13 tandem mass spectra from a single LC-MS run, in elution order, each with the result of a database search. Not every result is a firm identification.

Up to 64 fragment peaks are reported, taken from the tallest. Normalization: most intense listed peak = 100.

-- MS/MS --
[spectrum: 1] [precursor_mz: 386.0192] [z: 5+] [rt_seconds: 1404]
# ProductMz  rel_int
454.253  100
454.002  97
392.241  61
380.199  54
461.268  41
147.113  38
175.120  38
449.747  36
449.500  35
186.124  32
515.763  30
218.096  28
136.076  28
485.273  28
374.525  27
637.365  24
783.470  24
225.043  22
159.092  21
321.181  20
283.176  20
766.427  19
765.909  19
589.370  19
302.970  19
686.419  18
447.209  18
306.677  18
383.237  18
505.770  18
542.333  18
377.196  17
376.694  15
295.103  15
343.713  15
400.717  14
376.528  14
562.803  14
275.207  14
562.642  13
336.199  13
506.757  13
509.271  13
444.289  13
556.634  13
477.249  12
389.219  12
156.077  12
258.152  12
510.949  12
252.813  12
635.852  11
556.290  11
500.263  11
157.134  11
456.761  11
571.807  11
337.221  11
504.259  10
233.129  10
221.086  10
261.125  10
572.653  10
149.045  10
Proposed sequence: IPGKPYKETEPPKGEKK
Match probability: 0.99
Modifications: none
Mass error: -1.3 ppm
Species: Homo sapiens
Annotation:
- y1+ +K, 147.113
- y2+ +K, 275.207
- y4+ +GE, 461.268
- y5+ +K, 589.370
- y6+ +P, 686.419
- y6++, 343.713
- y7+ +P, 783.470
- y7++, 392.241
- y8++ +E, 456.761
- y10++ +ET, 571.807
- y11++ +K, 635.852
- y13++ +PY, 765.909
- y13+++, 510.949
- y15+++ +GK, 572.653
- y7-H2O++, 383.237
- y10-H2O++, 562.803
- int PGK, 283.176
- int KPY, 389.219
- int PPKGE, 509.271
- int PPKGEK, 637.365
- immonium Y, 136.076

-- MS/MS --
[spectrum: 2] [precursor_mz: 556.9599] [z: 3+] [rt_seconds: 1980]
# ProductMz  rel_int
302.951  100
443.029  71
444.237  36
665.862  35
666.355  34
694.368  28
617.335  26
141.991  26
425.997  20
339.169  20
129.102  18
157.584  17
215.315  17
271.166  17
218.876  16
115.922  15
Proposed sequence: (-17.03)-QGLGPSGTSGARKPASSK
Match probability: 0.60
Close rivals: anything else (confidence 0.40)
Annotation:
- y13++, 617.335
- y14++ +P, 665.862
- y15++ +G, 694.368
- b4+, 339.169
- y1-H2O+, 129.102

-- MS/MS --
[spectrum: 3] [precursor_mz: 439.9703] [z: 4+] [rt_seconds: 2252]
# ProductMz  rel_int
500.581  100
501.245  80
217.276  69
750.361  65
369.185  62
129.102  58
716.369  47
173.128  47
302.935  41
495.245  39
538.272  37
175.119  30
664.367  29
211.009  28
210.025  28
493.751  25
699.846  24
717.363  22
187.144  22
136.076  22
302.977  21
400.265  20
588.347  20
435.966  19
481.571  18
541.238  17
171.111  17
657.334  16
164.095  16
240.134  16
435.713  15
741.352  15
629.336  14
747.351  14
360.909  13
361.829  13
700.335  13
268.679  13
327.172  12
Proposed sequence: GSLGEERNPTSKYYR
Match probability: 0.99
Modifications: none
Mass error: -1.1 ppm
Species: Homo sapiens
Annotation:
- y1+ +R, 175.119
- y3+ +YY, 501.245
- y4+ +K, 629.336
- y5+ +S, 716.369
- y10++, 657.334
- y11+++ +E, 481.571
- y12++ +G, 750.361
- y12+++, 500.581
- y13+++ +L, 538.272
- y12-H2O++, 741.352
- b3-H2O+, 240.134
- precursor-NH3++++, 435.713
- int LG, 171.111
- immonium Y, 136.076
- precursor-NH3++++ 13C, 435.966

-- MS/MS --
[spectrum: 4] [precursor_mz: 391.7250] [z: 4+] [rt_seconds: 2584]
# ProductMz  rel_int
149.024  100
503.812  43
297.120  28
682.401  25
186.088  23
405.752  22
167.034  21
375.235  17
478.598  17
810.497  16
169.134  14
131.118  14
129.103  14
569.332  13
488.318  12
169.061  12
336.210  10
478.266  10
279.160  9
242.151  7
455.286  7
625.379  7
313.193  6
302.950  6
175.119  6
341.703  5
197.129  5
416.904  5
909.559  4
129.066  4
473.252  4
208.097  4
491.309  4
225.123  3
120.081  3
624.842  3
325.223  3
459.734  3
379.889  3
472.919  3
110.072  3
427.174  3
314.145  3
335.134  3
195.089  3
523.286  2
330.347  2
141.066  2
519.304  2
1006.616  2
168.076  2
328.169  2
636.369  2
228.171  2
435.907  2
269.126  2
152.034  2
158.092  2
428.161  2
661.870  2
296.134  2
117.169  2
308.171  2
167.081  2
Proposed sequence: LQGQMPVKGHISIR
Match probability: 0.99
Modifications: none
Mass error: -0.4 ppm
Species: Homo sapiens
Annotation:
- y1+ +R, 175.119
- y3+ +SI, 375.235
- y4+ +I, 488.318
- y5+ +H, 625.379
- y5++, 313.193
- y6+ +G, 682.401
- y6++, 341.703
- y7+ +K, 810.497
- y7++, 405.752
- y8+ +V, 909.559
- y8++, 455.286
- y9+ +P, 1006.616
- y9++, 503.812
- y9+++, 336.210
- y10++ +M, 569.332
- y10+++, 379.889
- y12++ +GQ, 661.870
- b2+ +LQ, 242.151
- y1-NH3+, 158.092
- y11-NH3++, 624.842
- b2-NH3+, 225.123
- int GHI, 308.171
- int QGQ, 314.145
- int PVK, 325.223
- int MPV, 328.169
- int PVKGH, 519.304
- immonium H, 110.072

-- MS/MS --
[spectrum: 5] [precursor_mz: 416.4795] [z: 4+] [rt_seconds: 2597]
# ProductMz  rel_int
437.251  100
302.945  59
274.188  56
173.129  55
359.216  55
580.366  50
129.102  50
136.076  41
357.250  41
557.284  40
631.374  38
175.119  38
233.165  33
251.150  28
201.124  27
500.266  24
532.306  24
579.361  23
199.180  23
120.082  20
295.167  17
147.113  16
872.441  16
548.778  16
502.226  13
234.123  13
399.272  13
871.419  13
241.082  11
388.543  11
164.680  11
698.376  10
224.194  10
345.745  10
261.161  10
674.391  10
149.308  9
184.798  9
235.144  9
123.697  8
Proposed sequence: KNSLRVEGDNIYVR
Match probability: 0.90
Modifications: none
Mass error: +2.4 ppm
Species: Homo sapiens
Annotation:
- y1+ +R, 175.119
- y2+ +V, 274.188
- y3+ +Y, 437.251
- b9++, 500.266
- b10++ +N, 557.284
- b10-NH3++, 548.778
- immonium Y, 136.076

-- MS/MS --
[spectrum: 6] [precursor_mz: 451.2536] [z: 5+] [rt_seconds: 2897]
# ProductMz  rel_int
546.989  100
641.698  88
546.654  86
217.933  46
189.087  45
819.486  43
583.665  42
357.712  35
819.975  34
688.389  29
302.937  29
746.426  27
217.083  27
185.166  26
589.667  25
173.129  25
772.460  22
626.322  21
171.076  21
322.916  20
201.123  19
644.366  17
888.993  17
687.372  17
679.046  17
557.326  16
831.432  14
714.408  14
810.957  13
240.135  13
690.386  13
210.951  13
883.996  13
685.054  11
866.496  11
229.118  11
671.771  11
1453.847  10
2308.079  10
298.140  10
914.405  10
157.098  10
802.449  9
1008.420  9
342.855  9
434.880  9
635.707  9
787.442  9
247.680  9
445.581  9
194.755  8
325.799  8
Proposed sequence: LSEGVEPWRGQLKKSPEALK
Match probability: 0.90
Modifications: none
Mass error: -0.4 ppm
Species: Homo sapiens
Annotation:
- y5+, 557.326
- y6+ +S, 644.366
- y7+ +K, 772.460
- y14++, 819.486
- y14+++, 546.654
- y15++ +E, 883.996
- y15+++, 589.667
- y17+++ +GV, 641.698
- b2+ +LS, 201.123
- y14-NH3++, 810.957
- a2+, 173.129
- int PEA, 298.140
- y14+++ 13C, 546.989

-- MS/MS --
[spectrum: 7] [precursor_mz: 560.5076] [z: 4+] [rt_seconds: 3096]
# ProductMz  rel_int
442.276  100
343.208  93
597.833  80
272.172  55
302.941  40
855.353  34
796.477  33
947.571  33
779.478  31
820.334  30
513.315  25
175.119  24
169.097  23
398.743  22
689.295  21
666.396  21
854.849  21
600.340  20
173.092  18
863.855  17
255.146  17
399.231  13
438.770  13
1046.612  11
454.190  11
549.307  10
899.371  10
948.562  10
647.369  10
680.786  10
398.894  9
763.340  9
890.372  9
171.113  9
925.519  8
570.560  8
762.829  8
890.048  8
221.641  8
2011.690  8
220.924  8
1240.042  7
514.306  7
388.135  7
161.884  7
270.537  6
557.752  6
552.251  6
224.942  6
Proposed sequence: KSKGESDDFHMDFDSAVAPR
Match probability: 0.90
Modifications: none
Mass error: +0.1 ppm
Species: Homo sapiens
Annotation:
- y1+ +R, 175.119
- y2+ +P, 272.172
- y3+ +A, 343.208
- y4+ +V, 442.276
- y4++, 221.641
- y5+ +A, 513.315
- y6+ +S, 600.340
- y15++, 855.353
- b12++, 689.295
- b13++ +F, 762.829
- b14++ +D, 820.334
- b15++ +S, 863.855
- b16++ +A, 899.371
- y2-NH3+, 255.146
- b12-NH3++, 680.786
- b15-H2O++, 854.849
- b16-H2O++, 890.372
- int AP, 169.097
Probable second peptide in the scan: GLRPLELPAVPATEPGNKKPR, charge 4, m/z 560.83; its peaks: b2+ 171.113, b6+ 666.396, b7+ 779.478, y7+ 796.477, y8+ 925.519, b9+ 947.571

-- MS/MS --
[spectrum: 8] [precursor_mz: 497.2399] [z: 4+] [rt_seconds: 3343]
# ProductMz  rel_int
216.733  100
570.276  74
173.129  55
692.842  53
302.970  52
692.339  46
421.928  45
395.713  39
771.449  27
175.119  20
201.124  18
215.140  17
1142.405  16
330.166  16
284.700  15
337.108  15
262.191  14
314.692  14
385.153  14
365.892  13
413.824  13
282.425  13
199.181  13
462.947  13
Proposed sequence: TVEIC(+57.02)PFSFDSRDKER
Match probability: 0.90
Modifications: carbamidomethylation on C5
Mass error: -0.4 ppm
Species: Homo sapiens
Annotation:
- y1+ +R, 175.119
- y6++, 395.713
- y9++ +SFD, 570.276
- y11++ +PF, 692.339
- b2+ +TV, 201.124
- b3+ +E, 330.166
- a2+, 173.129
- y11++ 13C, 692.842

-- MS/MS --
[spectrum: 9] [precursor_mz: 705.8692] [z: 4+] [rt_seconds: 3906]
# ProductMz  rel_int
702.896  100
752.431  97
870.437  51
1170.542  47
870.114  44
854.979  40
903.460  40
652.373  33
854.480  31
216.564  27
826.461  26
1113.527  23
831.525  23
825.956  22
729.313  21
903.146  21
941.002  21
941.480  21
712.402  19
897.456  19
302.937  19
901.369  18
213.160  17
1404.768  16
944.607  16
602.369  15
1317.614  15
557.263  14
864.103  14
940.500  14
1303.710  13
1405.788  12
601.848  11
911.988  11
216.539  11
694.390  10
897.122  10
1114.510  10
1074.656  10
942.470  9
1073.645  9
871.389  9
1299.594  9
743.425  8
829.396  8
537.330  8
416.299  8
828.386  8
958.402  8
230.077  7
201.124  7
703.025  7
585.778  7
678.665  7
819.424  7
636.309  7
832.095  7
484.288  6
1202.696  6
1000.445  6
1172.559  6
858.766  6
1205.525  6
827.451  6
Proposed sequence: IVDRIDNDGDGFVTTEELKTWIKR
Match probability: 0.99
Modifications: none
Mass error: +0.8 ppm
Species: Homo sapiens
Annotation:
- y3+ +IKR, 416.299
- y4+ +W, 602.369
- y6+ +KT, 831.525
- y7+ +L, 944.607
- y8+ +E, 1073.645
- y8++, 537.330
- y9+ +E, 1202.696
- y9++, 601.848
- y10++ +T, 652.373
- y11+ +T, 1404.768
- y11++, 702.896
- y12++ +V, 752.431
- y13++ +F, 825.956
- y14++ +G, 854.480
- y15++ +D, 911.988
- y16++ +G, 940.500
- y22+++, 870.114
- y23+++ +V, 903.146
- b2+ +IV, 213.160
- b4+ +DR, 484.288
- b6+ +ID, 712.402
- b8+ +ND, 941.480
- b10+ +GD, 1113.527
- b10++, 557.263
- b11+ +G, 1170.542
- b11++, 585.778
- b12+ +F, 1317.614
- y12-H2O++, 743.425
- b6-H2O+, 694.390
- b12-H2O+, 1299.594
- int VT, 201.124
- int DN, 230.077
- y13++ 13C, 826.461
- y14++ 13C, 854.979
- y16++ 13C, 941.002
- y8+ 13C, 1074.656

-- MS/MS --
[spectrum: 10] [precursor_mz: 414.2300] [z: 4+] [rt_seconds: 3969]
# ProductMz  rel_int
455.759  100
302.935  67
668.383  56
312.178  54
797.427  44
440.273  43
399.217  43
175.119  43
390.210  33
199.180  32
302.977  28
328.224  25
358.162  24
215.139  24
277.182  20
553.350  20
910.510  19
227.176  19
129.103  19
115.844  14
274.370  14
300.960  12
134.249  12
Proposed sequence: ILTMDGLIEDIKHR
Match probability: 0.99
Modifications: none
Mass error: -0.7 ppm
Species: Homo sapiens
Annotation:
- y1+ +R, 175.119
- y2+ +H, 312.178
- y3+ +K, 440.273
- y4++ +I, 277.182
- y5+ +D, 668.383
- y6+ +E, 797.427
- y6++, 399.217
- y7+ +I, 910.510
- y7++, 455.759
- b2+ +IL, 227.176
- b3+ +T, 328.224
- y6-H2O++, 390.210
- a2+, 199.180
- int LT, 215.139
- int IED, 358.162

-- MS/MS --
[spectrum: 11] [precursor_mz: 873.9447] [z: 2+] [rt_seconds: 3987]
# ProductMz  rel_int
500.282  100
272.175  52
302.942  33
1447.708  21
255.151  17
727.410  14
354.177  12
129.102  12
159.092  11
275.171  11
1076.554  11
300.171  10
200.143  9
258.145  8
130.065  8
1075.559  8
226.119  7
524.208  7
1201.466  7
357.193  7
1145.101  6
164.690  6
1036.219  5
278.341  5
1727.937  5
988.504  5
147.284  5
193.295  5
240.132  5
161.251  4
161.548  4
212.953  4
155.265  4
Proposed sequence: WIGSDLSNFGAVPQQK
Match probability: 0.90
Modifications: none
Mass error: +0.7 ppm
Species: Homo sapiens
Annotation:
- y2+ +QK, 275.171
- y4+ +PQ, 500.282
- y7+ +GAV, 727.410
- y10+ +SNF, 1075.559
- y14+, 1447.708
- b2+ +WI, 300.171
- b3+ +G, 357.193
- y1-H2O+, 129.102
- y2-NH3+, 258.145
- a2+, 272.175
- int PQ, 226.119
- int PQQ, 354.177
- immonium W, 159.092
- y10+ 13C, 1076.554

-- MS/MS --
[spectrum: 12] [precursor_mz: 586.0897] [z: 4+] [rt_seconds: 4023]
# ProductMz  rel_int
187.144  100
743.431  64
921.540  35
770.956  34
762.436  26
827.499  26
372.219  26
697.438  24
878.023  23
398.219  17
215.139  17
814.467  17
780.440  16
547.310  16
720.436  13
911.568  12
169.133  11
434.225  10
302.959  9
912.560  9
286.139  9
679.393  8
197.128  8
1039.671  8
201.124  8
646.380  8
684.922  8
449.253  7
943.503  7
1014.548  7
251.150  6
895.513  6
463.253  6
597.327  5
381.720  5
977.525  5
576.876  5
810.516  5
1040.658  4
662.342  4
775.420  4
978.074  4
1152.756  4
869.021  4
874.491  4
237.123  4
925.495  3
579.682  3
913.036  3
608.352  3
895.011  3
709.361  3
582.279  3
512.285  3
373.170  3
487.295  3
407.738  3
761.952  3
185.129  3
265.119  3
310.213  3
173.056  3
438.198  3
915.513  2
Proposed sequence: TIGDLSTLTASEIKTLPIRSPK
Match probability: 0.99
Modifications: none
Mass error: +1.4 ppm
Species: Homo sapiens
Annotation:
- y4+, 487.295
- y6+ +PI, 697.438
- y7+ +L, 810.516
- y8+ +T, 911.568
- y9+ +K, 1039.671
- y10+ +I, 1152.756
- y10++, 576.876
- y12++ +SE, 684.922
- y13++ +A, 720.436
- y14++ +T, 770.956
- y15++ +L, 827.499
- y16++ +T, 878.023
- y17++ +S, 921.540
- y18++ +L, 978.074
- b2+ +TI, 215.139
- y14-H2O++, 761.952
- y14-NH3++, 762.436
- y16-H2O++, 869.021
- y17-NH3++, 913.036
- b2-H2O+, 197.128
- a2+, 187.144
- int GD, 173.056
- int LS, 201.124
- int IGD, 286.139
- int GDLS, 373.170
Probable second peptide in the scan: IHFPLATYAPVISAEK, charge 3, m/z 586.33; its peaks: b2+ 251.150, b3+ 398.219, y4+ 434.225, y5+ 547.310, b5+ 608.352, y6+ 646.380, b6+ 679.393, y7+ 743.431, b7+ 780.440, y8+ 814.467, b8+ 943.503, y9+ 977.525, b9+ 1014.548

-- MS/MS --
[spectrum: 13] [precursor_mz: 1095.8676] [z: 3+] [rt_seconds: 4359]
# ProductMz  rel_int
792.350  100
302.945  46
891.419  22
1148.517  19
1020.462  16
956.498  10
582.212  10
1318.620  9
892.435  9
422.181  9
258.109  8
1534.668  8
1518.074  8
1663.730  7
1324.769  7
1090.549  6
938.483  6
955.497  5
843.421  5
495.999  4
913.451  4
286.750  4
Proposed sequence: GILSSQAEGLANGPDVLETDGLQEVPLC(+57.02)SC(+57.02)R
Match probability: 0.90
Modifications: carbamidomethylation on C28 and carbamidomethylation on C30
Mass error: +4.8 ppm
Species: Homo sapiens
Annotation:
- y3+ +SC(+57.02)R, 422.181
- y4+ +C(+57.02), 582.212
- y6+ +PL, 792.350
- y7+ +V, 891.419
- y8+ +E, 1020.462
- y9+ +Q, 1148.517
- y11+ +GL, 1318.620
- y14+ +ETD, 1663.730
- b9+, 843.421
- b10+ +L, 956.498
- b10-H2O+, 938.483
- int QE, 258.109

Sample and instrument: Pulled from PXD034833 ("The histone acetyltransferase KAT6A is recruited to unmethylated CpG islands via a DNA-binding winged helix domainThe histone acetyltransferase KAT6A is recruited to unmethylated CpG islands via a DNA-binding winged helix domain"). Source species: Homo sapiens. Enzyme: trypsin. How were the spectra acquired? On Q Exactive HF, using HCD.